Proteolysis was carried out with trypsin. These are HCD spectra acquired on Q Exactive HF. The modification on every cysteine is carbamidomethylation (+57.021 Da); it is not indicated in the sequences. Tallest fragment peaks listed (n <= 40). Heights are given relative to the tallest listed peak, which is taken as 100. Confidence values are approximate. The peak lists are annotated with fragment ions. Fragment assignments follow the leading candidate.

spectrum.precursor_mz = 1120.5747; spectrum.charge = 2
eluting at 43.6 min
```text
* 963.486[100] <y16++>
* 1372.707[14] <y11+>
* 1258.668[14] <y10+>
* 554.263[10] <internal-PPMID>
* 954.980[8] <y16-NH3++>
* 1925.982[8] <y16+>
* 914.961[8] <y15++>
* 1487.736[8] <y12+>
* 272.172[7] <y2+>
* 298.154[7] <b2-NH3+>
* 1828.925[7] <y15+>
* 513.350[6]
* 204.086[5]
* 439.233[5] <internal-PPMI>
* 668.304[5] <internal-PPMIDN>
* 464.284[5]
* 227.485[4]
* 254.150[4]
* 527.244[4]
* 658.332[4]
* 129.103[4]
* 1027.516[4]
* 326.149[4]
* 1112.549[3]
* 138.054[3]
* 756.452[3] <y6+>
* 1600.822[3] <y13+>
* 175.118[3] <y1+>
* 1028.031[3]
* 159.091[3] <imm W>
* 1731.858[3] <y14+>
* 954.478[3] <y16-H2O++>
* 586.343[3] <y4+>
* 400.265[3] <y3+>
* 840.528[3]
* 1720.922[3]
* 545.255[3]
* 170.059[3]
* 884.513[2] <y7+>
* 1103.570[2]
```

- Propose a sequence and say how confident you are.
  - WKPPMIDNPNYQGIWKPR (prob. 0.99)

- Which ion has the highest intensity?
  The peak at m/z 963.486 is the ion y16++, which here means the last 16 residues (PPMIDNPNYQGIWKPR), charge 2+.

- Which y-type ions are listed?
  y1, y2, y3, y4, y6, y7, y10, y11, y12, y13, y14, y15 and y16.